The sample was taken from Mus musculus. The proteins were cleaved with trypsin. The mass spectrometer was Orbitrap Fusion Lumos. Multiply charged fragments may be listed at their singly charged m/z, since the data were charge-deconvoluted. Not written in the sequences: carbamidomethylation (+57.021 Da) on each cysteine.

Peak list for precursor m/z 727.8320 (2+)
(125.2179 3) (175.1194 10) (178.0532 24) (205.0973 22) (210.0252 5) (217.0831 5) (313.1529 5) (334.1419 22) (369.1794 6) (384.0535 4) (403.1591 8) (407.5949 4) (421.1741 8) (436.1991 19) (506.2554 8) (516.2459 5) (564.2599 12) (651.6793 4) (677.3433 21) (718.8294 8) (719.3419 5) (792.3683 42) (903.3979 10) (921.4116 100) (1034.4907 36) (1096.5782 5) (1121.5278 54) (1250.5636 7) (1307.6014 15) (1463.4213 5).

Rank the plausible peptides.
FGESIEDLQTCR
Estimated probability: 99%
Alternative assignments: none close

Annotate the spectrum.
ion	m/z
y1	175.1194
b2	205.0973
internal-ES	217.0831
b3	334.1419
b4-H2O	403.1591
b4	421.1741
y3	436.1991
b5-H2O	516.2459
y4	564.2599
y5	677.3433
prec-H2O++	718.8294
y6	792.3683
y7-H2O	903.3979
y7	921.4116
y8	1034.4907
y9	1121.5278
y10	1250.5636
y11	1307.6014

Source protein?
GPI alpha-1,4-mannosyltransferase I, stabilizing subunit (Pigx, Q99LV7), residues 63 to 74.

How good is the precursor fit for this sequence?
Calculation gives m/z 727.8326, hence an error of -0.9 ppm.

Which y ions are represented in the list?
y1, y3, y4, y5, y6, y7, y8, y9, y10 and y11.

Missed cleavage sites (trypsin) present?
Zero missed sites.